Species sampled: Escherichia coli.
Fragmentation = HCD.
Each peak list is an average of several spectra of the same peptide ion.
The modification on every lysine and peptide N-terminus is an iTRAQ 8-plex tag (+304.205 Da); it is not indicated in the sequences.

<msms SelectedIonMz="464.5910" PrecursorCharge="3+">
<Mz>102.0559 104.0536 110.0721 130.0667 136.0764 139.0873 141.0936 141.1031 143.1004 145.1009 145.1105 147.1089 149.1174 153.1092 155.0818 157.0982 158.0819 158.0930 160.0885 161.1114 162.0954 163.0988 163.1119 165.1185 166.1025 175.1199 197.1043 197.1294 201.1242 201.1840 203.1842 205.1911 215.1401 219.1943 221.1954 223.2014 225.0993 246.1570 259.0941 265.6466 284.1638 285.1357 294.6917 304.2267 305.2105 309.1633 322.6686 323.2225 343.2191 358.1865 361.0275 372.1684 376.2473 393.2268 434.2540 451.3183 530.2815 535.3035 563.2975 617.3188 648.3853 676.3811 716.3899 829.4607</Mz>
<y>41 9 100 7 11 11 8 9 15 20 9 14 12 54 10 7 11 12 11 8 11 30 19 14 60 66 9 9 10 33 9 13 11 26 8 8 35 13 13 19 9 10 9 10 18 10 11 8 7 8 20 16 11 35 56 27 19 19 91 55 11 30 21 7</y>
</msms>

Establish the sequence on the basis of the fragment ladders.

For the precursor at m/z 464.5910 in charge state 3+, the neutral mass is 1390.751 Da.

Series: y; read from: C-terminus; start: water plus a proton (19.018):
y1 175.1199: +156.1021 = R
y2 246.1570: +71.0371 = A
y3 393.2268: +147.0698 = F
y4 530.2815: +137.0547 = H
y5 617.3188: +87.0373 = S
y6 716.3899: +99.0711 = V
y7 829.4607: +113.0708 = L/I
The last y ion falls 562.30 short of MH+, which corresponds to maybe E + E, after taking off the terminal +304.21

Starting from a proton (1.007), the b series reads from the N-terminus:
b1 434.2540: +433.2467 = E with the terminal +304.21
b2 563.2975: +129.0435 = E
b3 676.3811: +113.0836 = L/I

The matching peptide is EELVSHFAR; 1390.751 Da is its calculated mass. Caveat: nothing in these steps tells L from I.

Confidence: very strong, 99%
Peak labels:
m/z 110.0721: H immonium
m/z 563.2975: b2
m/z 175.1199: y1
m/z 434.2540: b1
m/z 617.3188: y5
m/z 102.0559: E immonium
m/z 393.2268: y3
m/z 225.0993: internal-SH
m/z 676.3811: b3
m/z 716.3899: y6
m/z 535.3035: a2
m/z 265.6466: y4(2+)
m/z 530.2815: y4
m/z 305.2105: intact tag
m/z 372.1684: internal-SHF
m/z 246.1570: y2
m/z 158.0930: y1-17
m/z 648.3853: a3
m/z 285.1357: internal-HF
m/z 309.1633: y5(2+)
m/z 197.1043: internal-SH-28
m/z 829.4607: y7